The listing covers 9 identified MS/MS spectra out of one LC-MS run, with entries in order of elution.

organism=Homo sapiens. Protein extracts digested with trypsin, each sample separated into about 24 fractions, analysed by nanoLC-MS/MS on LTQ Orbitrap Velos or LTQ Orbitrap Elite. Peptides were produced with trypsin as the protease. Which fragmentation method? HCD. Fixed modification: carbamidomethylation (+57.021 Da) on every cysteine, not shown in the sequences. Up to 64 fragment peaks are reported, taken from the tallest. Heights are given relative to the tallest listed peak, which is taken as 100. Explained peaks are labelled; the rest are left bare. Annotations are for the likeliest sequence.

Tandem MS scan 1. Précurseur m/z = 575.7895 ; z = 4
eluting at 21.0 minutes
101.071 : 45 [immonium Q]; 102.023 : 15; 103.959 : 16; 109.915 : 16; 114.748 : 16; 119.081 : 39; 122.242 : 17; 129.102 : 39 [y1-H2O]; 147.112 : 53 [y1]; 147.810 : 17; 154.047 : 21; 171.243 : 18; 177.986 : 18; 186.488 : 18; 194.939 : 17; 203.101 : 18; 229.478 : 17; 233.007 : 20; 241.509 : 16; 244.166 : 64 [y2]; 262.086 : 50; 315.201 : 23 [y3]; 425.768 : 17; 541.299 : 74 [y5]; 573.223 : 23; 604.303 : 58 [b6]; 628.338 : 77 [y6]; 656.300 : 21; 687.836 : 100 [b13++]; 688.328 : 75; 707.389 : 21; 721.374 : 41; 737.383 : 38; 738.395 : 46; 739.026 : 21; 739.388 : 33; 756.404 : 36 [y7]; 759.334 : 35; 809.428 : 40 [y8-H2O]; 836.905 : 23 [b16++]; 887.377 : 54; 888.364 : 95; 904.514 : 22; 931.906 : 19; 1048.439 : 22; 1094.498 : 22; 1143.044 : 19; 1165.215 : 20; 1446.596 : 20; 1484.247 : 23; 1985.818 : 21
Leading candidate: KTESASVQGRNTDVAQSPEAPK
Confidence in the match: 90%

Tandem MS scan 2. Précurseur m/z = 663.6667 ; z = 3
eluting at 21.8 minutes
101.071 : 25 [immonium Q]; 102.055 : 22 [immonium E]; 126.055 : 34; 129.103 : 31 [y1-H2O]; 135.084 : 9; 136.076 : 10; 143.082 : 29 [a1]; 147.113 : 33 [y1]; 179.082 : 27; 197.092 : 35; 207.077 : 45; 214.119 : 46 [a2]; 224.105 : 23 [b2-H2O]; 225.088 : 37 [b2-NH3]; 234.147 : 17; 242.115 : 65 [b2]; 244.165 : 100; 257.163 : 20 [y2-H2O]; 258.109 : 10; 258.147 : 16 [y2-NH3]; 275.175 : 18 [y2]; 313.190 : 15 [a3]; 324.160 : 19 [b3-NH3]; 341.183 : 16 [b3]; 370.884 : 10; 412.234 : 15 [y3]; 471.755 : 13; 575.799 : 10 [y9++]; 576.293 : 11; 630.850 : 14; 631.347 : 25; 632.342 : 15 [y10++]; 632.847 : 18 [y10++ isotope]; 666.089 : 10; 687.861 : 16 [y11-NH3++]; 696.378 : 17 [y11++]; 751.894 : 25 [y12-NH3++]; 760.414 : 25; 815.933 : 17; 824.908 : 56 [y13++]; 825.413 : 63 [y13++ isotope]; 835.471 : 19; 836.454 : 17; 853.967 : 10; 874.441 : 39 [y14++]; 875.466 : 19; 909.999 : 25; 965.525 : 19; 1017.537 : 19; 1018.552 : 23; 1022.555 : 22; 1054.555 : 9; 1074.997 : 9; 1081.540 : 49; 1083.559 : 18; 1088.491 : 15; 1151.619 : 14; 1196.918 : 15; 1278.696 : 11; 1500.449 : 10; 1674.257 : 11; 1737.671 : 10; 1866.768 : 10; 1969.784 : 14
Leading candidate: (+42.01)-QAVEQQIQSHRETHQK
Confidence in the match: 90%

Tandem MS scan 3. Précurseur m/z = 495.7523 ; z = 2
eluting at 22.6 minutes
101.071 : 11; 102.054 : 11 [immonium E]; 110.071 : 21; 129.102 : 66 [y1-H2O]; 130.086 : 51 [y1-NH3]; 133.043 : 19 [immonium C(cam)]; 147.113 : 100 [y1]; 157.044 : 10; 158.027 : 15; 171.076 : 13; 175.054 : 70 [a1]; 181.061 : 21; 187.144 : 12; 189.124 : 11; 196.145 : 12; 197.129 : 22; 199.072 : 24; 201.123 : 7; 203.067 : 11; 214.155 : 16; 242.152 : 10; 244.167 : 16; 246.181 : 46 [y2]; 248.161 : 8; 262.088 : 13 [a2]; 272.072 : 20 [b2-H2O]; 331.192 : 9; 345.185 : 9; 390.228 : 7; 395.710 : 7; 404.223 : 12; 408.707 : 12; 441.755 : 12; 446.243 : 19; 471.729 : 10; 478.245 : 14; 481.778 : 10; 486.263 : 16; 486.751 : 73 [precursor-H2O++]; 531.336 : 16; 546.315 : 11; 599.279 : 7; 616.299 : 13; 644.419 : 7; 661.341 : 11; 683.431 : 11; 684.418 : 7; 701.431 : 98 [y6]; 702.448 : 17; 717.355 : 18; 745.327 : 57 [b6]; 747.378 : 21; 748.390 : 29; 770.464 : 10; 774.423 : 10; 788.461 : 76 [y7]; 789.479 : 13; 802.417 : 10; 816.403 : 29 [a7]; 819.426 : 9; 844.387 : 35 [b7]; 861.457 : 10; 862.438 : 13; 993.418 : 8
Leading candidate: (+42.01)-CSGIREVK
Confidence in the match: 99%

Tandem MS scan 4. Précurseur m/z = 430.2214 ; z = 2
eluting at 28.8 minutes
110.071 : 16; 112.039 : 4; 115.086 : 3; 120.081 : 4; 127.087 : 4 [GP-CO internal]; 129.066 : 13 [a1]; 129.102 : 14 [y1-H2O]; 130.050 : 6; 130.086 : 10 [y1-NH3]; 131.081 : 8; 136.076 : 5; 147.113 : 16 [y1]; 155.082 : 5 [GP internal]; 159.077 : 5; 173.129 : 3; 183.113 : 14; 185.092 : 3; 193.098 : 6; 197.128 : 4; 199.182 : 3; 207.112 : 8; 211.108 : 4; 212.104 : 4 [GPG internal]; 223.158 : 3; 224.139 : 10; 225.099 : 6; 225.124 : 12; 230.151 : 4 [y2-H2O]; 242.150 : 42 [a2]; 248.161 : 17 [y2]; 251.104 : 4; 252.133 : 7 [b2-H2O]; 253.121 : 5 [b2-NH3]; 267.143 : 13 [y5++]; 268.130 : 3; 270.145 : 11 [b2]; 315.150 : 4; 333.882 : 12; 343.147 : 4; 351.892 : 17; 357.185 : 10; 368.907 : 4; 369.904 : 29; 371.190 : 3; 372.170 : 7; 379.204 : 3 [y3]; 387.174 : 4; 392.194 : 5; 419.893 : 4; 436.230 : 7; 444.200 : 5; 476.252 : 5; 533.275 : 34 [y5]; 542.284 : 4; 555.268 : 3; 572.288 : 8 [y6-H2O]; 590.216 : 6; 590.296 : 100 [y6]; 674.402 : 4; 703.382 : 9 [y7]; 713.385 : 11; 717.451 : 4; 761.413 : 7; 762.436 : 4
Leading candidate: (+42.01)-NLGPGMTK
Confidence in the match: 99%

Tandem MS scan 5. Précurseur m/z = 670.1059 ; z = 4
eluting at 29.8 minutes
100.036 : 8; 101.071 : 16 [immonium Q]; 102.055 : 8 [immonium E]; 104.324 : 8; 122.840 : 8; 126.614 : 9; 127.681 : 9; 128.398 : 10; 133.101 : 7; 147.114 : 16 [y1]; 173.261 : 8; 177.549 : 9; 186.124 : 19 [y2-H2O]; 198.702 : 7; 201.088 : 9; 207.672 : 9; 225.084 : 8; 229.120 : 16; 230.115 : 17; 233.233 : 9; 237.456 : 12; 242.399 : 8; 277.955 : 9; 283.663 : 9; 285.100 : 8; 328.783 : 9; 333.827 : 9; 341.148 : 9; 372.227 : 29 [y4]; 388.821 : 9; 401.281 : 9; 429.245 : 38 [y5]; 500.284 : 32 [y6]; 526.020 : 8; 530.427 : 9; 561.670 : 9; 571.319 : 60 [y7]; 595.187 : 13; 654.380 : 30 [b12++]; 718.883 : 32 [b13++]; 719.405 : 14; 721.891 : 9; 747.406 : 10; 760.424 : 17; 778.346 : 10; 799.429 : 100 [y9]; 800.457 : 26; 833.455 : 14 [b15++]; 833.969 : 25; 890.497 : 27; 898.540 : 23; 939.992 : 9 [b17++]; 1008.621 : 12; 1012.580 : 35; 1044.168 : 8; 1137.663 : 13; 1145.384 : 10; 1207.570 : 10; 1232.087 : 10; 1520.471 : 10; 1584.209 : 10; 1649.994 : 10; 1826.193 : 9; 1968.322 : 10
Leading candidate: RRRVENSIPAAGETQNVEVAAGPAGK
Confidence in the match: 90%

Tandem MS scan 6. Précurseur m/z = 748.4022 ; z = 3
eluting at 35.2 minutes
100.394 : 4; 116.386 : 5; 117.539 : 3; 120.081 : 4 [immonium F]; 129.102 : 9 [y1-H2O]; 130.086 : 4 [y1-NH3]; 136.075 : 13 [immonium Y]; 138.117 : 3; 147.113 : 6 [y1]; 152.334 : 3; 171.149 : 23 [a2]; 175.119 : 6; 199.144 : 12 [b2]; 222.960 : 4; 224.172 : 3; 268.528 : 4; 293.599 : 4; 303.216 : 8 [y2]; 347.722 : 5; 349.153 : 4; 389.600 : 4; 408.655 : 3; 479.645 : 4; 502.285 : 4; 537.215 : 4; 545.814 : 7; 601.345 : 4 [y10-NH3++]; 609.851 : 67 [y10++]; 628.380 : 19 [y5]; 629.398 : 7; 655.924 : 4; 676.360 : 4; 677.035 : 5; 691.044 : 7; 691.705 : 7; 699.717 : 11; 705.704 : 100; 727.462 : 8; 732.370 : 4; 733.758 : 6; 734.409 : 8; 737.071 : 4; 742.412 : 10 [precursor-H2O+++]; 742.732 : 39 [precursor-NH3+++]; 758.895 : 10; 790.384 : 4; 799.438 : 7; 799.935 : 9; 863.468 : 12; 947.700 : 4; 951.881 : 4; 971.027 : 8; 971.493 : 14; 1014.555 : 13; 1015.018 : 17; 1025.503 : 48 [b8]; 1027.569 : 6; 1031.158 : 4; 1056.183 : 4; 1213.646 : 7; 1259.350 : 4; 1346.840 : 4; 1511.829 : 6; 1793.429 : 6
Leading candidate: VVYRQYTDSTFRVPVERK
Confidence in the match: 90%

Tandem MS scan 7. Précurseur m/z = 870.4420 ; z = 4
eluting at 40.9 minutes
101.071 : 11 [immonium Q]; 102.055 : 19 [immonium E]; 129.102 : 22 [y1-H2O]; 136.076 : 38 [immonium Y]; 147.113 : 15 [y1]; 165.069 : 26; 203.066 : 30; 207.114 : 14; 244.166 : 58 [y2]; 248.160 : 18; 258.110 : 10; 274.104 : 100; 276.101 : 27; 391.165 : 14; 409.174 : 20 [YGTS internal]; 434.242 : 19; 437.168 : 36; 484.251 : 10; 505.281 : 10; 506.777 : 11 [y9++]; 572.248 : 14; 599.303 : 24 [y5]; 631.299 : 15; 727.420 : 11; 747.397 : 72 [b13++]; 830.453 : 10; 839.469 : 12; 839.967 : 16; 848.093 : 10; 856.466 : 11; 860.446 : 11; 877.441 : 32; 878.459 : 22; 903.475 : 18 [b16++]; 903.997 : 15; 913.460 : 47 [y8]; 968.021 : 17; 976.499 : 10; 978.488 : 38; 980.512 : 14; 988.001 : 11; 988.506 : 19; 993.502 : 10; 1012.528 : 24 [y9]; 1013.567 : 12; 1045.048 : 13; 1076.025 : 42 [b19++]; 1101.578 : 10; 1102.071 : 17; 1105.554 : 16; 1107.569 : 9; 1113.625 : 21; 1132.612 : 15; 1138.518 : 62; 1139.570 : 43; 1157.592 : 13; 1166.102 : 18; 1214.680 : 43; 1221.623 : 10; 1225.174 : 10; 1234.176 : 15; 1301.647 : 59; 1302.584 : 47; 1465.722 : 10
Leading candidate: FRVRAINVYGTSEPSQESELTTVGEKPEEPK picked at isotope +1
Confidence in the match: 90%

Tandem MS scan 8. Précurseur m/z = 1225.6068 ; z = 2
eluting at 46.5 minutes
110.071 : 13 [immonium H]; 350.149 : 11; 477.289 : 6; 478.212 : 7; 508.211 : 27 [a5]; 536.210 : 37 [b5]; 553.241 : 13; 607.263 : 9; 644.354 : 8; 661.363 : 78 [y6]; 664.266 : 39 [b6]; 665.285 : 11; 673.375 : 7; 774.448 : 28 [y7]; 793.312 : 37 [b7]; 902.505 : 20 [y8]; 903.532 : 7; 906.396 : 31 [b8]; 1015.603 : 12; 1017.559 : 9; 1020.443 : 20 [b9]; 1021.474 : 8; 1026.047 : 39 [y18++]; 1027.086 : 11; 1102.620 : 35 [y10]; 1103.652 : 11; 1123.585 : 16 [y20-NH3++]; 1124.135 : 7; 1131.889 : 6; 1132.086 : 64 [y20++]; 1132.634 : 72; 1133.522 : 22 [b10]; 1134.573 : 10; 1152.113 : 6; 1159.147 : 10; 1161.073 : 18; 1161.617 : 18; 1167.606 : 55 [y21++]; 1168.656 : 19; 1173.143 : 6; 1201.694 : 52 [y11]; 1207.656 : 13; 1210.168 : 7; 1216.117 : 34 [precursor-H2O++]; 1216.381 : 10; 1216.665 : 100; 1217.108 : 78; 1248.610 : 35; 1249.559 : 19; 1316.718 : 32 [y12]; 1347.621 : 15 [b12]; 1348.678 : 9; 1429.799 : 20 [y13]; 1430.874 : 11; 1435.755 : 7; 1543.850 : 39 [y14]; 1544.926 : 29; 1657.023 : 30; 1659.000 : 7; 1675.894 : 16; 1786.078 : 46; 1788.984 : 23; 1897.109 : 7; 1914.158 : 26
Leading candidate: DAPDHQELNLDVSLQLPSRSSK picked at isotope +1
Confidence in the match: 90%

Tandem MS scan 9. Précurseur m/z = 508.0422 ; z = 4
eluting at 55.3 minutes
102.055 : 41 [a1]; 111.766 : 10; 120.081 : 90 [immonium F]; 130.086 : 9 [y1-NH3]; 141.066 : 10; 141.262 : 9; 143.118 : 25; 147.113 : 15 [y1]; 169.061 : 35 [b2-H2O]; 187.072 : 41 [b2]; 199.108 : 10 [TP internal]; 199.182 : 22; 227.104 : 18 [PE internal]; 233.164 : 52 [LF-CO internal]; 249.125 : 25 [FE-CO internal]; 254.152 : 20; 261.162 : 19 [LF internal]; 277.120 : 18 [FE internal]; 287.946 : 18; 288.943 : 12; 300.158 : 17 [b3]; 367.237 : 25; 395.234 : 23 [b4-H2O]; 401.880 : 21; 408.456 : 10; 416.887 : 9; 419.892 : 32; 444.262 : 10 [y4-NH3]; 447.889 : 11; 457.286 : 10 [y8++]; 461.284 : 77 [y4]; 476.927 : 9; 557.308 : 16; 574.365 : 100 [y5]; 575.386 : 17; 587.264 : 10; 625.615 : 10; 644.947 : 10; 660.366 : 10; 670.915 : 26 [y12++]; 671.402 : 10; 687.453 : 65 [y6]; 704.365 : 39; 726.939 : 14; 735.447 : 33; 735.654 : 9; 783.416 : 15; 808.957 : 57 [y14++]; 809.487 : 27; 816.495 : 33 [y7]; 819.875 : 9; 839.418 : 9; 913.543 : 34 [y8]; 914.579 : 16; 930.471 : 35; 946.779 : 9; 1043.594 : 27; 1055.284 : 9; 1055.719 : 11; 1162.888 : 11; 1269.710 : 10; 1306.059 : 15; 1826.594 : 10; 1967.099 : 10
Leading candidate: EGLLFEGRITPELLTRGK
Confidence in the match: 99%